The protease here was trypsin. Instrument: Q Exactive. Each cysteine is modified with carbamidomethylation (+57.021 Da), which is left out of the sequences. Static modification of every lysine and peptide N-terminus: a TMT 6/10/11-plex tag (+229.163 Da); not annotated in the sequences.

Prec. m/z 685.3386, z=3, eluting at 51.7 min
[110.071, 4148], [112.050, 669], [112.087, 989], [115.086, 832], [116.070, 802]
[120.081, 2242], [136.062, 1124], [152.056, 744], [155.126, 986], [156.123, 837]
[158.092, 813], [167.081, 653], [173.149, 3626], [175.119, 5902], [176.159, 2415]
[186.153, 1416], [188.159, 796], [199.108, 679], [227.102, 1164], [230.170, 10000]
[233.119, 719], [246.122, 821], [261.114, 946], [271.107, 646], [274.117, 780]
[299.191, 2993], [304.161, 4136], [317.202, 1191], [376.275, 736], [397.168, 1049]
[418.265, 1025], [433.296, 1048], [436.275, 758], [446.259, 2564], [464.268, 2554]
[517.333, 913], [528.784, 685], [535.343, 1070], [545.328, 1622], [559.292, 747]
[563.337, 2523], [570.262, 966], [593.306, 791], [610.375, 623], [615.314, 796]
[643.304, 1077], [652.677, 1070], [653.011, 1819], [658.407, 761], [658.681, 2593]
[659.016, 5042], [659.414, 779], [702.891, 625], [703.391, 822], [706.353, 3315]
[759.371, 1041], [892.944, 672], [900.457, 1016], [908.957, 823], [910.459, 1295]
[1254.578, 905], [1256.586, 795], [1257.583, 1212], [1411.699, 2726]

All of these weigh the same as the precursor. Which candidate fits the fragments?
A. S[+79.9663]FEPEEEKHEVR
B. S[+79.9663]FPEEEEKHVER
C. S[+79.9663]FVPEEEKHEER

The answer is S[+79.9663]FVPEEEKHEER, option C.

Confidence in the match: 99%
Fragment assignments: y1 175.119, y2 304.161, y4 570.262, y5(2+) 464.268, y6(2+) 528.784, y7(2+) 593.306, y9 1411.699, y9(2+) 706.353, b1 397.168, b3 643.304, y1-NH3 158.092, b2-H3PO4 446.259, b3-H3PO4 545.328, b6-H3PO4 900.457, a3 615.314, p-H3PO4(3+) 652.677, H immonium 110.071, R-NH3 immonium 112.087, F immonium 120.081, whole tag 230.170, p-H3PO4(3+)+i 653.011